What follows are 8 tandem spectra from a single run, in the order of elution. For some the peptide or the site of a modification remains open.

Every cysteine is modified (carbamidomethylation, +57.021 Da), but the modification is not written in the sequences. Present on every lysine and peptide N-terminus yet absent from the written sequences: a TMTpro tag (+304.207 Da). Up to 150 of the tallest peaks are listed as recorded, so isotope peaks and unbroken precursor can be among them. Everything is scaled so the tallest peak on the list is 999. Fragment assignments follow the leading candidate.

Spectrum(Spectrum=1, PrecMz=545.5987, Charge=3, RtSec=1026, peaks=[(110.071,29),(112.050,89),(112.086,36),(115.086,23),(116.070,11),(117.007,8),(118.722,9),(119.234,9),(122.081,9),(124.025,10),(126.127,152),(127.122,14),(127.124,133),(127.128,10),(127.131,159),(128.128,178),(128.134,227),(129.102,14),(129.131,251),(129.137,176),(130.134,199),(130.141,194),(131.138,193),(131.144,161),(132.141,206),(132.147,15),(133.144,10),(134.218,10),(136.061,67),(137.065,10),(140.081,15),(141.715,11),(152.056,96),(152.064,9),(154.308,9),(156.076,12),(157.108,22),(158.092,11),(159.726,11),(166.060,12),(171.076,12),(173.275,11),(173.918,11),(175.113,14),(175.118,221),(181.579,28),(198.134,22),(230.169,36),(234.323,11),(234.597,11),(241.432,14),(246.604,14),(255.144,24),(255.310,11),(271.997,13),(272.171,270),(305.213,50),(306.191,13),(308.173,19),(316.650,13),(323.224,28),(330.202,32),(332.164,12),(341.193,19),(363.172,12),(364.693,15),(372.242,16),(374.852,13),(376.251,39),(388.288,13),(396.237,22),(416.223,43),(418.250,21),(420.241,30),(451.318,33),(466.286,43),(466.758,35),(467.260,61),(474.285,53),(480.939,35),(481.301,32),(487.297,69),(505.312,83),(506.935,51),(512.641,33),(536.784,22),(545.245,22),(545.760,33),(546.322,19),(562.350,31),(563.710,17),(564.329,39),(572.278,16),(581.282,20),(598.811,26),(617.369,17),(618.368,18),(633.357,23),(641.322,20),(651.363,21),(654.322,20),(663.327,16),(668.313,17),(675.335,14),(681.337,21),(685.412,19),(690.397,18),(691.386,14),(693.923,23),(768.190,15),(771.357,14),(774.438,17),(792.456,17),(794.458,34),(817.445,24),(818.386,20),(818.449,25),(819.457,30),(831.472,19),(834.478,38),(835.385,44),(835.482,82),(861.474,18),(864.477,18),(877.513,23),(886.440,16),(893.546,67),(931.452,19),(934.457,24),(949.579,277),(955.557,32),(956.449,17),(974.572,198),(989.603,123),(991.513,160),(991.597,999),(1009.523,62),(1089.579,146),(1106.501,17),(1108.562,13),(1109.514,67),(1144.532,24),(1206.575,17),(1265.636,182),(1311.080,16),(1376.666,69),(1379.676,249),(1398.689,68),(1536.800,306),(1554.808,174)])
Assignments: 272.171 (y2), 129.131 (reporter), 128.134 (reporter), 175.118 (y1), 132.141 (reporter), 130.134 (reporter), 130.141 (reporter), 131.138 (reporter), 1265.636 (b11-98), 128.128 (reporter), 129.137 (reporter), 131.144 (reporter), 127.131 (reporter), 126.127 (reporter), 127.124 (reporter), 305.213 (tag ion), 376.251 (b1), 564.329 (b3), 112.086 (immonium R-17), 598.811 (b10(2+)), 255.144 (y2-17), 633.357 (b4-18), 157.108 (y1-18), 651.363 (b4), 581.282 (y12-98(2+)), 341.193 (y3-98), 886.440 (y9-98), 132.147 (reporter), 127.122 (reporter), 158.092 (y1-17), 127.128 (reporter), 133.144 (reporter)
Peptide call: ASTSSSGSARS[Phospho]PR
How sure: 80%
Other contenders: other, probability 20%

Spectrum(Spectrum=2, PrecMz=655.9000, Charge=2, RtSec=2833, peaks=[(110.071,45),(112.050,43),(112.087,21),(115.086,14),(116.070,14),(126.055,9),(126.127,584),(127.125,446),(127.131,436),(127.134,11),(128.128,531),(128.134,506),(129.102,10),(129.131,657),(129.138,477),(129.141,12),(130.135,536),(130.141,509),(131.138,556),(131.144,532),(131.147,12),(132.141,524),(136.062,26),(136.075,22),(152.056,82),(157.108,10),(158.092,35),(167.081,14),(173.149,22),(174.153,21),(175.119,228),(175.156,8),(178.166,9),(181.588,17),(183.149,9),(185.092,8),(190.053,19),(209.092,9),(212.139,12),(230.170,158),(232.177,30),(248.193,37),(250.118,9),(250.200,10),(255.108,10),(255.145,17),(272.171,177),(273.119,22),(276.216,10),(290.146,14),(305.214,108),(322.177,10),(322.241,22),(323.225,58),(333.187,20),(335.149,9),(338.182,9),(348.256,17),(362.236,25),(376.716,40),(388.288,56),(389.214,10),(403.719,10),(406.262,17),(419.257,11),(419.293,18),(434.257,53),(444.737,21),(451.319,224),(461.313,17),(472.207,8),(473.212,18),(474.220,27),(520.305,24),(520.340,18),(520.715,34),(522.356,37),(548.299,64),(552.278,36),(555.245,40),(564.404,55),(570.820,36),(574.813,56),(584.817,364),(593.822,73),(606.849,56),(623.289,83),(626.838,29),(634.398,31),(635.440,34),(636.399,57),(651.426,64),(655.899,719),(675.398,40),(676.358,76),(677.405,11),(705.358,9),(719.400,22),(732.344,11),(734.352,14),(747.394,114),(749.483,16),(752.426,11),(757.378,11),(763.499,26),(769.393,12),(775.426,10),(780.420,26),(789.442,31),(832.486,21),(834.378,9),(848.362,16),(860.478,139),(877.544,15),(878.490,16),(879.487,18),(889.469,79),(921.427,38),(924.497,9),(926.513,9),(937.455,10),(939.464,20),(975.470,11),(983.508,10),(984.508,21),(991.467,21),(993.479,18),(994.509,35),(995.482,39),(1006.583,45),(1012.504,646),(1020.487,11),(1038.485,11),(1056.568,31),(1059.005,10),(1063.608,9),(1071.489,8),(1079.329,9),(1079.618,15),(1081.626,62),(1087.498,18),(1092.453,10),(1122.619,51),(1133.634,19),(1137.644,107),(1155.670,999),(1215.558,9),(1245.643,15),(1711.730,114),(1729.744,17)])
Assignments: 655.899 (precursor(2+)), 129.131 (reporter), 126.127 (reporter), 131.138 (reporter), 130.135 (reporter), 131.144 (reporter), 128.128 (reporter), 132.141 (reporter), 130.141 (reporter), 128.134 (reporter), 129.138 (reporter), 127.125 (reporter), 127.131 (reporter), 451.319 (y1), 860.478 (b6), 747.394 (b5), 305.214 (tag ion), 676.358 (b4), 548.299 (b3), 564.404 (y2), 635.440 (y3), 763.499 (y4), 362.236 (b1), 520.305 (a3), 719.400 (a5), 832.486 (a6), 131.147 (reporter), 129.141 (reporter), 127.134 (reporter), 419.257 (b2)
Peptide call: GGEQAIK
How sure: 70%
Other contenders: other, probability 30%

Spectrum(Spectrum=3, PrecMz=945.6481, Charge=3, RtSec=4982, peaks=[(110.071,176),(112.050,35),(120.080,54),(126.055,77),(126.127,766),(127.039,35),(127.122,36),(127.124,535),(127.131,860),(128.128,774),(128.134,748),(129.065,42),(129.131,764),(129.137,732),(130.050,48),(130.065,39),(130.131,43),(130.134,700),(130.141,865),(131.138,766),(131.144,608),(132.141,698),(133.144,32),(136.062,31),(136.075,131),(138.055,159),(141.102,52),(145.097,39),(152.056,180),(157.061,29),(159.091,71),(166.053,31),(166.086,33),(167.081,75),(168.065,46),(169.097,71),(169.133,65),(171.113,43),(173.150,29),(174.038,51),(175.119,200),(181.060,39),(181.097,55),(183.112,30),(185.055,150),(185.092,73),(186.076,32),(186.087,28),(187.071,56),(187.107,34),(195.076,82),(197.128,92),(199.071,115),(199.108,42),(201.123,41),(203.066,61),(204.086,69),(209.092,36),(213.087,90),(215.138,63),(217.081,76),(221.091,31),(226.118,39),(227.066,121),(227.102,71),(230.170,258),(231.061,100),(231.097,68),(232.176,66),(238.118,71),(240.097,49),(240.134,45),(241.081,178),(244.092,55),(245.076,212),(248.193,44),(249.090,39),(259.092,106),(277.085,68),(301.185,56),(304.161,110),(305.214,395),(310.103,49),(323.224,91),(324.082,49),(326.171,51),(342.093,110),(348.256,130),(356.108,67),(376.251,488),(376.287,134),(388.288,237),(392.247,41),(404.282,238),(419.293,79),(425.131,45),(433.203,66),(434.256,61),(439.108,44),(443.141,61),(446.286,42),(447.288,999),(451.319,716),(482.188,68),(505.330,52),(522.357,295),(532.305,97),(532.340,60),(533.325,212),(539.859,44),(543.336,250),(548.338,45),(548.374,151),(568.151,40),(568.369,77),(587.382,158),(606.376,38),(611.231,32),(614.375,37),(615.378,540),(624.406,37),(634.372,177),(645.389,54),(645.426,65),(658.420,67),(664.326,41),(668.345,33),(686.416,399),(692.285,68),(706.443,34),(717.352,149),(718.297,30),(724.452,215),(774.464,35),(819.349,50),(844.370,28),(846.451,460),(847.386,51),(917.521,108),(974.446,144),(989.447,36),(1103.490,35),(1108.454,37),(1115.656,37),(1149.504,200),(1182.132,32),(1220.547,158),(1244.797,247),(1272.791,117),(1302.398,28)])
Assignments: no assignments
Peptide call: not identified

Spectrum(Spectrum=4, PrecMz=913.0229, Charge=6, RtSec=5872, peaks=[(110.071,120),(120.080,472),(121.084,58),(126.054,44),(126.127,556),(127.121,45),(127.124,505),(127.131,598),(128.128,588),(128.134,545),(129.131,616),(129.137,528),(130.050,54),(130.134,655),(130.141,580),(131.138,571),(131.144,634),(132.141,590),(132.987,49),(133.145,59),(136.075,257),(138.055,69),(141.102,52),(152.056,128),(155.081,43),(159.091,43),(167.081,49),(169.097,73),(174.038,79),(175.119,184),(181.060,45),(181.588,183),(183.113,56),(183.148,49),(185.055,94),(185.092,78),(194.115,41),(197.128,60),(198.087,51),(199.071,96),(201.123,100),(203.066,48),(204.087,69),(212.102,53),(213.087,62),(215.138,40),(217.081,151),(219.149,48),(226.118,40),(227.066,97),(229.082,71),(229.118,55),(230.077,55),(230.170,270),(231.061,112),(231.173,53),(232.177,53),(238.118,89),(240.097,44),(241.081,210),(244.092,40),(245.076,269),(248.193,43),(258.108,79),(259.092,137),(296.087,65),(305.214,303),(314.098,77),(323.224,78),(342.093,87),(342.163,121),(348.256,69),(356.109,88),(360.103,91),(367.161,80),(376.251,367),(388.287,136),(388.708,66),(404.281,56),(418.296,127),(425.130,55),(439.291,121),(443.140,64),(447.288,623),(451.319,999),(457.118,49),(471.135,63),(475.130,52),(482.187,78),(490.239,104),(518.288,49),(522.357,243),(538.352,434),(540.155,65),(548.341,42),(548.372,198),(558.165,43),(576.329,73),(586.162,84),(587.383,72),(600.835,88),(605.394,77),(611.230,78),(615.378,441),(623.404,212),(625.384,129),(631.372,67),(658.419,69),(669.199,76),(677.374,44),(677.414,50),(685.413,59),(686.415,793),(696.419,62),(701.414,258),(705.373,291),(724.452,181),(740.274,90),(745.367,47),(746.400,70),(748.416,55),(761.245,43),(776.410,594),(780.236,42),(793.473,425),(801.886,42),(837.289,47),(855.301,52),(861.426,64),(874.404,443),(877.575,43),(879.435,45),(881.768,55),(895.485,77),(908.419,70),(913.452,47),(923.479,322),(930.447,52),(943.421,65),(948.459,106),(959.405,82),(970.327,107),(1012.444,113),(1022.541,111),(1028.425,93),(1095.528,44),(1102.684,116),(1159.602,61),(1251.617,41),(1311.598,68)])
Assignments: no assignments
Peptide call: no peptide assigned

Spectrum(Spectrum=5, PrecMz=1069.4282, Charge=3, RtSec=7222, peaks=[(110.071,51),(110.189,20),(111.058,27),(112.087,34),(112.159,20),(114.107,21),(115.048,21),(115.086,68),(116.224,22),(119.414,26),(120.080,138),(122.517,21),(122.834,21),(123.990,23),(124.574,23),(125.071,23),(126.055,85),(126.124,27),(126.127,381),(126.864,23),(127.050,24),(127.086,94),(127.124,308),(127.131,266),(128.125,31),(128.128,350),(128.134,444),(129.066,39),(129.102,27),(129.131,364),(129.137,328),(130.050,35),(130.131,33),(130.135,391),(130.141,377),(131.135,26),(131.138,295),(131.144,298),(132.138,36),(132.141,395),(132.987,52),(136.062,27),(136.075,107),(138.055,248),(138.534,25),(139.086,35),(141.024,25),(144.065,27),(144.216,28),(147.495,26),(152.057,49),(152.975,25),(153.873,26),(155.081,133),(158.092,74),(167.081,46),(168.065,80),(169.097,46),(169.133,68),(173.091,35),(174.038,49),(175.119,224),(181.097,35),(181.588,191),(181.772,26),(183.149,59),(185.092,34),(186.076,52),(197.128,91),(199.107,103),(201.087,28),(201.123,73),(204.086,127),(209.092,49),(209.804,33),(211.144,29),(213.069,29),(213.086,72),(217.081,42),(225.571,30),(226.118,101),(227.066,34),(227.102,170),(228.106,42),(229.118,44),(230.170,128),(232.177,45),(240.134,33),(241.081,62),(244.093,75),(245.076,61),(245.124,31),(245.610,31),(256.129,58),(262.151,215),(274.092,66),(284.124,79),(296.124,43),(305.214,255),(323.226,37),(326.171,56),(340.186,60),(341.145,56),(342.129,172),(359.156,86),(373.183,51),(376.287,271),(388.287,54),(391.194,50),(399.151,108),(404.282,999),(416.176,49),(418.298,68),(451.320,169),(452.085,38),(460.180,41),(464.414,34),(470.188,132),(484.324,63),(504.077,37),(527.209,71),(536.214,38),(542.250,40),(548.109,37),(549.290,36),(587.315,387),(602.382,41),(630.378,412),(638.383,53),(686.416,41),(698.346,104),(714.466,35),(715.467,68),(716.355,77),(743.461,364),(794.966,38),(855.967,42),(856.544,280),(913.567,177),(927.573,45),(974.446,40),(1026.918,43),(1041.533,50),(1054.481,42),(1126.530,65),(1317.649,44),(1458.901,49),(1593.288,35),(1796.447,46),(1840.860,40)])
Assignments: no assignments
Peptide call: not identified

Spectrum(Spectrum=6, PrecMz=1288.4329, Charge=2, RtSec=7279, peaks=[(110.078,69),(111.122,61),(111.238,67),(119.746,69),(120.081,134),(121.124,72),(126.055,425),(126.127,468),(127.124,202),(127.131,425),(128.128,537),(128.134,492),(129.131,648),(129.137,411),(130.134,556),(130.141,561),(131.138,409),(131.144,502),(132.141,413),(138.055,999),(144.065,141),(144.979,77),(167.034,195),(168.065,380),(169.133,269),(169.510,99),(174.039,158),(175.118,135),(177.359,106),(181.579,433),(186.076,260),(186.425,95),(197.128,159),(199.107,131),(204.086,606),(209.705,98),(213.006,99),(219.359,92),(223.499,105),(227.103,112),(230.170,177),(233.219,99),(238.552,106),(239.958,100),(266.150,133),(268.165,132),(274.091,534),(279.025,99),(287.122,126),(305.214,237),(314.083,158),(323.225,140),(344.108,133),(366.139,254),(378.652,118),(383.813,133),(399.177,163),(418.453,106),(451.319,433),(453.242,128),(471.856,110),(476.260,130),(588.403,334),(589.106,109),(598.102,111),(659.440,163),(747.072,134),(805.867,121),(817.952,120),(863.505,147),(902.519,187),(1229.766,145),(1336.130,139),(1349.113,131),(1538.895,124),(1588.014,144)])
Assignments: no assignments
Peptide call: none found

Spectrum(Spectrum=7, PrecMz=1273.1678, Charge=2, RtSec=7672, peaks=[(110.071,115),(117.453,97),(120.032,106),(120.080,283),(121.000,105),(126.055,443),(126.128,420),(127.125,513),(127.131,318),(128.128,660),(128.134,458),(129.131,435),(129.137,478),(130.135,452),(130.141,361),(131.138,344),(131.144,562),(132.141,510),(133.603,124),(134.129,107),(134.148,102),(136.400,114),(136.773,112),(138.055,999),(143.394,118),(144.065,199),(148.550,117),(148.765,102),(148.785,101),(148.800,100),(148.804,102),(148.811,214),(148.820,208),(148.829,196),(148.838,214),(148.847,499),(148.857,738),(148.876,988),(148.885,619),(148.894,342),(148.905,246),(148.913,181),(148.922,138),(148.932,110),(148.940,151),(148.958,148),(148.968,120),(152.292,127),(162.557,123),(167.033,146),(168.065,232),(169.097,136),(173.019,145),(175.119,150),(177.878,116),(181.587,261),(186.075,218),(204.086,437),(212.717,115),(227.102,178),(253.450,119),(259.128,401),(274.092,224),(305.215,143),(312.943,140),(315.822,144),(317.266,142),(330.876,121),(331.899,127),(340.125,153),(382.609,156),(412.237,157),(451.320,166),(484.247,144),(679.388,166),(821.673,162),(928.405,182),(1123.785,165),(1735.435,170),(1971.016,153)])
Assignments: no assignments
Peptide call: no reliable match

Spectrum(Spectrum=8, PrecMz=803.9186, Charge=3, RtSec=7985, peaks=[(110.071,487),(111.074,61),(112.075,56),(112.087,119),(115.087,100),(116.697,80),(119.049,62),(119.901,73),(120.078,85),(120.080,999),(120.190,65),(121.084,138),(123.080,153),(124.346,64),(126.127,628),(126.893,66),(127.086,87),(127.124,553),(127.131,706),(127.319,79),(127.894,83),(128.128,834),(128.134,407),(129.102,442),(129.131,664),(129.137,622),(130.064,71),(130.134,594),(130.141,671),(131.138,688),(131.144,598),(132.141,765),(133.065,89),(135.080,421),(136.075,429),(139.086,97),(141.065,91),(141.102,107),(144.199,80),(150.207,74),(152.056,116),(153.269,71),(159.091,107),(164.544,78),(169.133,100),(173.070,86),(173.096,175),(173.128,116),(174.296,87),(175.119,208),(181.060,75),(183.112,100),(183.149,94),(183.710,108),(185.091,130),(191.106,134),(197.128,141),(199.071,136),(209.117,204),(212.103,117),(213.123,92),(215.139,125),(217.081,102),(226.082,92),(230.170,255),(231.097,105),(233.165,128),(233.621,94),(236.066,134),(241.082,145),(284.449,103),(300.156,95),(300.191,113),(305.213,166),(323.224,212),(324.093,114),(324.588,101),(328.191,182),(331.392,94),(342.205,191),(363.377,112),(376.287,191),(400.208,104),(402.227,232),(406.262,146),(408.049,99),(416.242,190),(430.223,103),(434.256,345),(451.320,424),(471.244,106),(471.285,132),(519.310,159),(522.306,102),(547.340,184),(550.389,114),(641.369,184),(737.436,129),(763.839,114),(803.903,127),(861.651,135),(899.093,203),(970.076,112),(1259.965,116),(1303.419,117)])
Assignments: no assignments
Peptide call: unknown

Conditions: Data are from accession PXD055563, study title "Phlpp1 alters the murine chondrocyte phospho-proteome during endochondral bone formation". This one is from Mus musculus. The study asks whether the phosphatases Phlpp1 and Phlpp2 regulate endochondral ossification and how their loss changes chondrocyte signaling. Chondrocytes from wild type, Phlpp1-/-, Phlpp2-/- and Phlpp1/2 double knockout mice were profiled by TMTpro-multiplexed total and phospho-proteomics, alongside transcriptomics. Sample conditions: material: chondrocytes; extract: phosphopeptide enriched (Fe-NTA); fraction: 02. The protease here was trypsin. MS/MS acquired on Orbitrap Fusion Lumos.